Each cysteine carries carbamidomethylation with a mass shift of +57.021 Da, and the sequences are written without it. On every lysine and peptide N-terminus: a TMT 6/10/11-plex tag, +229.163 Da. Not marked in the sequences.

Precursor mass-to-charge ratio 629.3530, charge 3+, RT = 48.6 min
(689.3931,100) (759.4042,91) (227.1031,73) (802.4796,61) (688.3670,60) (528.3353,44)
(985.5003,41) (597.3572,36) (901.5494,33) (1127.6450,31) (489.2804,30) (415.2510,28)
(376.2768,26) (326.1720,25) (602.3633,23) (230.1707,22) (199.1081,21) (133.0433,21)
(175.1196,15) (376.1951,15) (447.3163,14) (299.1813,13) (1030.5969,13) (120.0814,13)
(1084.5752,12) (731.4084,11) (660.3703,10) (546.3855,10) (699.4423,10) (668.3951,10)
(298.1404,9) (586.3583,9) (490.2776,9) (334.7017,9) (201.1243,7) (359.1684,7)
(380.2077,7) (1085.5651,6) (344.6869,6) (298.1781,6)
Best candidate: NALCAPEVISLINSR - very strong, 99%
Mods: only the fixed ones | Mass error: +4.1 ppm | Cleavages seen: 12 of 14 | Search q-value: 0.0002 | Order taken from the database: N1-A2, N13-S14
Peak labels:
ion	m/z
y1	175.12
y3	376.20
y4	489.28
y5	602.36
y6	689.39
y7	802.48
y8	901.55
y9	1030.60
y10	1127.65
b2	415.25
b3	528.34
b4	688.37
b5	759.40
b7	985.50
b8	1084.58
y3-NH3	359.17
a4	660.37
a5	731.41
internal PE-CO	199.11
internal IS	201.12
internal PE	227.10
internal APE	298.14
internal PEV	326.17
Imm-C(cam)	133.04
tag ion	230.17

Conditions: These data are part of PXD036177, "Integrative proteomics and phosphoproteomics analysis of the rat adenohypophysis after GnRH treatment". Source species: Rattus norvegicus. Sample details: material: adenohypophysis; multiplexed conditions: negative control and GnRH (gonadorelin) treated. Protease used: trypsin. The peptide ions were fragmented by HCD; the mass spectrometer was Q Exactive HF.